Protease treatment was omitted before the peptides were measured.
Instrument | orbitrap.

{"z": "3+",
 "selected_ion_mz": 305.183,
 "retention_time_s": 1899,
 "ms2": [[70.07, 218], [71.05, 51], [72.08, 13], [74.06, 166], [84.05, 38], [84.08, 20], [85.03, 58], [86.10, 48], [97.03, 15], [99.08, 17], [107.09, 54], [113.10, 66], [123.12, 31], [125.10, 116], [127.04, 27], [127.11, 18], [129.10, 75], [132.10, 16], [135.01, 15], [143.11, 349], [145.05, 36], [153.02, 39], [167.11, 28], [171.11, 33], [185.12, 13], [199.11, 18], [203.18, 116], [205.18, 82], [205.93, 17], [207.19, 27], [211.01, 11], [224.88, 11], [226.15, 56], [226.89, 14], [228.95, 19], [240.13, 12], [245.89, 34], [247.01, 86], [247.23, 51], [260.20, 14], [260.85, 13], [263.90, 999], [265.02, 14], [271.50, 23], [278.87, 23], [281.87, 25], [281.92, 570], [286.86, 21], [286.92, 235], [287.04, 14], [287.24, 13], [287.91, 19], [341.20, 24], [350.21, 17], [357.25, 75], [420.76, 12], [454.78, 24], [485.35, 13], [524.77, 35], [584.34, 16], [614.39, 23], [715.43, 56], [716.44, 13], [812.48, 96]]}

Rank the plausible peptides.
TPTEKPKL (confidence 0.99)

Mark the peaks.
70.07 → imm P
74.06 → a1
84.05 → imm E-H2O
84.08 → imm K-NH3
86.10 → imm L/I
132.10 → y1
171.11 → a2
199.11 → b2
260.20 → y2
271.50 → y7+++
357.25 → y3
485.35 → y4
614.39 → y5
715.43 → y6
812.48 → y7